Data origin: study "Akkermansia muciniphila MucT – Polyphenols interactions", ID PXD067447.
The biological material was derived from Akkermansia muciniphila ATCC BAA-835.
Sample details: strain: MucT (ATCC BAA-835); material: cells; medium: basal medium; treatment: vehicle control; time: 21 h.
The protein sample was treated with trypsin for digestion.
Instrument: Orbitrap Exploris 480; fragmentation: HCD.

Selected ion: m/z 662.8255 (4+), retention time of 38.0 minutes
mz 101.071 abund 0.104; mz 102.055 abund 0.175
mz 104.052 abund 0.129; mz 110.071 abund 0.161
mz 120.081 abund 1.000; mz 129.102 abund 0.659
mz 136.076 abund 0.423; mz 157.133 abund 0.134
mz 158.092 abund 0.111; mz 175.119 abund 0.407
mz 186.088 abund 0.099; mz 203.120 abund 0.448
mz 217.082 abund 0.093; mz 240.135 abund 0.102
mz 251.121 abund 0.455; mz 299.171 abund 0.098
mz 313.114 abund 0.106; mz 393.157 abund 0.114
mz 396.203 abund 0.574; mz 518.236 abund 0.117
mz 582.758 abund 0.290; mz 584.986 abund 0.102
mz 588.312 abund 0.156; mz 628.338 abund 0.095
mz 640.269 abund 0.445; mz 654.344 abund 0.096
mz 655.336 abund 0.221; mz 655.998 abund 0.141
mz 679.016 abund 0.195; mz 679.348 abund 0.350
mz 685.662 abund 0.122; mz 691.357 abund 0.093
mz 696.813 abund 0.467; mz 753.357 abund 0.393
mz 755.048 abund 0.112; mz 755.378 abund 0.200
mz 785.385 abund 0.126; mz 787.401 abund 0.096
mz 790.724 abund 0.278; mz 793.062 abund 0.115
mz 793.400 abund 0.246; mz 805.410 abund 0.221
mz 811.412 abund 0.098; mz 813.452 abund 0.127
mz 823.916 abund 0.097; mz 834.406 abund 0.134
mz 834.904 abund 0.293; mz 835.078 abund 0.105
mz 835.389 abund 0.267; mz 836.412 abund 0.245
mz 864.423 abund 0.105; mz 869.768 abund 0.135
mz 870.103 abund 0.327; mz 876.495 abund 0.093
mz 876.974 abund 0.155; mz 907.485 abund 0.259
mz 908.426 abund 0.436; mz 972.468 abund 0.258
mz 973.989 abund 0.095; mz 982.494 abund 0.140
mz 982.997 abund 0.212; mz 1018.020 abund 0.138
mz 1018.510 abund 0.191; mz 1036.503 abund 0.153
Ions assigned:
| m/z | ion |
|---|---|
| 120.081 | Imm-F |
| 396.203 | y6++ |
| 696.813 | y11++ |
| 251.121 | a2 |
| 640.269 | y10++ |
| 908.426 | y14++ |
| 136.076 | Imm-Y |
| 175.119 | y1 |
| 753.357 | y12++ |
| 834.904 | y13++ |
| 582.758 | y9++ |
| 790.724 | y19+++ |
| 972.468 | y15++ |
| 102.055 | Imm-E |
| 1036.503 | y16++ |
| 834.406 | y20+++ |
| 104.052 | Imm-M |
| 518.236 | y8++ |
| 393.157 | b3 |
| 158.092 | y1-NH3 |
| 101.071 | Imm-Q |
| 186.088 | NA internal |
| 299.171 | NAL internal |
| 628.338 | y5 |
Matches:
* FMNALQKFYLLDEEDYPCRPR	very strong, 99%
Mods: none
Formula: C120H178N30O34S2
Explained intensity: 50%
Source protein: 3'-5' exonuclease (Amuc_0573, B2UPD3)
Taxon: Akkermansia muciniphila